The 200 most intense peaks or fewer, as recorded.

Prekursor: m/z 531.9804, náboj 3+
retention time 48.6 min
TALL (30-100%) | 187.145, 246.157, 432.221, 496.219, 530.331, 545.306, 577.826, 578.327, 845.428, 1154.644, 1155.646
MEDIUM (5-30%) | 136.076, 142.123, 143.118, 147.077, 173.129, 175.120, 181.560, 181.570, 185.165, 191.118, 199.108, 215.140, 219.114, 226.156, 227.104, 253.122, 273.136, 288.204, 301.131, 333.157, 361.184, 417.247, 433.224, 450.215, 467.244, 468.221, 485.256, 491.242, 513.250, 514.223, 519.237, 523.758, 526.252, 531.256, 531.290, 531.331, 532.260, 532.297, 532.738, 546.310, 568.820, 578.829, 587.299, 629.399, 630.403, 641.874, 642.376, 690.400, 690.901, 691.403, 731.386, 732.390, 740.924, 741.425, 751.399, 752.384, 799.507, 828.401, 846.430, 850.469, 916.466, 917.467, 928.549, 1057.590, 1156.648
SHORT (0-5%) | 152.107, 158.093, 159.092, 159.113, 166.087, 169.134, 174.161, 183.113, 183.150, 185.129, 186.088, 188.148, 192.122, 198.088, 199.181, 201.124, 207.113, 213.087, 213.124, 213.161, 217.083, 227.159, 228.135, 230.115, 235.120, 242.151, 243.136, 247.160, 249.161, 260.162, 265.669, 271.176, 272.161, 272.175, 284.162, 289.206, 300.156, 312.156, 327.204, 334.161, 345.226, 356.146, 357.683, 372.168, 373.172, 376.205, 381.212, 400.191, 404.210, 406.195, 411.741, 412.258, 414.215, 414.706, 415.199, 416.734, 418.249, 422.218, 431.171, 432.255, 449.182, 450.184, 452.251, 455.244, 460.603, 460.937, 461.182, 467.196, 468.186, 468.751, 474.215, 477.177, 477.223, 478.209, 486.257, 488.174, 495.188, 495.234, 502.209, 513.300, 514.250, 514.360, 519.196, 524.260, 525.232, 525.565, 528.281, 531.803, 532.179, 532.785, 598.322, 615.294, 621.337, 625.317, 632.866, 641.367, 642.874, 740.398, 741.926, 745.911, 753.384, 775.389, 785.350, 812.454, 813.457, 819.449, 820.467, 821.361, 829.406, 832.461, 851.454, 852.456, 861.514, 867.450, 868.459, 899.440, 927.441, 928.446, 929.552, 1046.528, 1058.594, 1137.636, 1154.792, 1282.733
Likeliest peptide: ITPKPEEK[Acetyl]VLEIR
Posterior probability: 99%
Other possibilities: none found
Elemental formula: C72H124N18O22; Monoisotopic mass: 1592.9138 Da; Precursor error: +3.5 ppm; Matched intensity: 41%; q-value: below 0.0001; From protein: ATP-dependent molecular chaperone HSC82 (HSC82, P15108); Organism: Saccharomyces cerevisiae; Order not shown by the fragments: none
Assigned peaks: y1+ = 175.120 | y2+ = 288.204 | y3+ = 417.247 | y4+ = 530.331 | y4++ = 265.669 | y5+ = 629.399 | y6+ = 799.507 | y7+ = 928.549 | y8+ = 1057.590 | y9+ = 1154.644 | y9++ = 577.826 | y10+ = 1282.733 | y10++ = 641.874 | y11++ = 690.400 | y11+++ = 460.603 | y12++ = 740.924 | b2+ = 215.140 | y1-NH3+ = 158.093 | y2-NH3+ = 271.176 | y4-NH3+ = 513.300 | y9-H2O++ = 568.820 | y10-H2O++ = 632.866 | a2+ = 187.145 | internal TPK = 327.204 | internal PEE = 356.146 | internal PKPE = 452.251 | internal PEEK[Acetyl] = 526.252 | internal PEEK[Acetyl]V = 625.317 | internal PKPEEK[Acetyl] = 751.399 | imm K(ac) = 143.118 | a2+ M+1 = 188.148 | y2+ M+1 = 289.206 | y3+ M+1 = 418.249 | y11+++ M+1 = 460.937 | y4+ M+1 = 531.331 | y9++ M+1 = 578.327 | y9++ M+2 = 578.829 | y5+ M+1 = 630.403 | y10++ M+1 = 642.376 | y10++ M+2 = 642.874 | y11++ M+1 = 690.901 | y11++ M+2 = 691.403 | y12++ M+1 = 741.425 | y12++ M+2 = 741.926 | y7+ M+1 = 929.552 | y8+ M+1 = 1058.594 | y9+ M+1 = 1155.646 | y9+ M+2 = 1156.648

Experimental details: Species: Saccharomyces cerevisiae. Sample details: material: cells; medium: medium lacking leucine and uracil. The peptides result from digestion with trypsin. Fragmentation: HCD; instrument: Orbitrap Eclipse.